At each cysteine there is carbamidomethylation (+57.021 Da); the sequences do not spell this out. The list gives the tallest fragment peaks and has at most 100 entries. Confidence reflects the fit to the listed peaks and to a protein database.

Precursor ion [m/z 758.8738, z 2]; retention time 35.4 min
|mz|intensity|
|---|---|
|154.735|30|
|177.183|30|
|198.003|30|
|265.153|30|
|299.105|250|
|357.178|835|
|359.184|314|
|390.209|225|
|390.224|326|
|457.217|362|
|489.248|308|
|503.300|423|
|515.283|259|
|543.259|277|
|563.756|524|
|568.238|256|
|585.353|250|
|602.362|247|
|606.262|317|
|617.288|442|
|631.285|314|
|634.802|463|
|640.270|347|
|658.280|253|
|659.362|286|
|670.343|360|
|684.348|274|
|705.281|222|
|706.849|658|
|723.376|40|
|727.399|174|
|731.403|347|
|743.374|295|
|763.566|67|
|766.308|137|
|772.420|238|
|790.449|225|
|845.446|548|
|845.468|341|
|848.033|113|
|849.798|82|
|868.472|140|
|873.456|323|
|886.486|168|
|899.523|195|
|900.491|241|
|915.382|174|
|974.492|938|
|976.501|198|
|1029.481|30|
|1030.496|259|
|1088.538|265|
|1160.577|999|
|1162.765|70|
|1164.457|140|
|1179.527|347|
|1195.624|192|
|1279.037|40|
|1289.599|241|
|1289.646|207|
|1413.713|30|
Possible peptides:
- NLEWENEVLSQR (almost certain, 99%)
Chemical formula: C65H101N19O23 | Calculated mass: 1515.7318 Da | Error: +0.8 ppm | Explained intensity: 31% | Backbone bonds with an ion: 8 of 11 | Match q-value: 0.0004 | Measured neutral mass: 1515.733 Da
Explained peaks: b(3) (357.178), y(3) (390.209), y(4) (503.300), b(4) (543.259), y(5) (602.362), y(6) (731.403), y(7) (845.446), b(7) (915.382), y(8) (974.492), y(9) (1160.577), y(10) (1289.599)

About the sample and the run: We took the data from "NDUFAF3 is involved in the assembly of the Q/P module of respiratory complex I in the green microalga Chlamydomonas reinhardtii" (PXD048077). Derived from Chlamydomonas reinhardtii. The study asks how mitochondrial complex I, including the ferredoxin bridge and carbonic anhydrase domain, is assembled in Chlamydomonas reinhardtii, focusing on the assembly factor NDUFAF3. Mitochondria from a strain with C-terminally 3xFLAG-tagged NDUFAF3 were used for anti-FLAG immunoprecipitations, compared with wild-type mitochondria. Protein G immunoprecipitations with or without TYKY antibodies were also run, and interacting proteins were identified by mass spectrometry. Protein digestion was performed with trypsin. The instrument was Q Exactive.